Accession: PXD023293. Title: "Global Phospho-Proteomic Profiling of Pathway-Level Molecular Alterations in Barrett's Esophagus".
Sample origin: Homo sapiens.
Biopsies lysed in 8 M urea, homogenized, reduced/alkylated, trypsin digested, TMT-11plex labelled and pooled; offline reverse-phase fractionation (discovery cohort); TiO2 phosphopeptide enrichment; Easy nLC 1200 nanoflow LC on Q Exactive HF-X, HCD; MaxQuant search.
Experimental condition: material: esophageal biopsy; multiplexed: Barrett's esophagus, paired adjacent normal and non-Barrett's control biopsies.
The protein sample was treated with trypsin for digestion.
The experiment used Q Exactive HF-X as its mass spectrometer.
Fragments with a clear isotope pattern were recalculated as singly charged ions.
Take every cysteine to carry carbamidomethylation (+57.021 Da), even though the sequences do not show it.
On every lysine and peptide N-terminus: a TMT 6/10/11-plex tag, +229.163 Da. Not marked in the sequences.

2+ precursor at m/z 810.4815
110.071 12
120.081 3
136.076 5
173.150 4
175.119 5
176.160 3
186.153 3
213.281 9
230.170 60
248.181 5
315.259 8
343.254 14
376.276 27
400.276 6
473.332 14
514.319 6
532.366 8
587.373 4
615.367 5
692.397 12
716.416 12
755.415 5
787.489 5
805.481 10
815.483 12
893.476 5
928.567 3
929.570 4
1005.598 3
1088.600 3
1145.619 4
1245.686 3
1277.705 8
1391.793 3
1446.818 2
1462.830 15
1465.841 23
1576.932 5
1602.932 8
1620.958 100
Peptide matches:
#1 LGNTTVICGVK (confidence 0.99)
Modified residues: only the fixed ones; Elemental formula: C65[13C]8H128N16[15N]2O20S; Calculated mass: 1618.9482 Da; Precursor mass error: +0.1 ppm; Bond coverage: 10 of 10; Protein: Exosome complex component RRP43 (EXOSC8, Q96B26); Position in protein: 53-63; Protein's organism: Homo sapiens; Measured neutral mass: 1618.948 Da
Explained peaks:
- 230.170: cleaved tag
- 376.276: y1
- 343.254: b1
- 716.416: b5
- 815.483: b6
- 692.397: y4
- 805.481: y5
- 532.366: y3
- 315.259: a1
- 1277.705: y10
- 400.276: b2
- 514.319: b3
- 615.367: b4
- 787.489: a6
- 587.373: a4
- 1145.619: b9
- 1088.600: b8
- 928.567: b7
- 1005.598: y7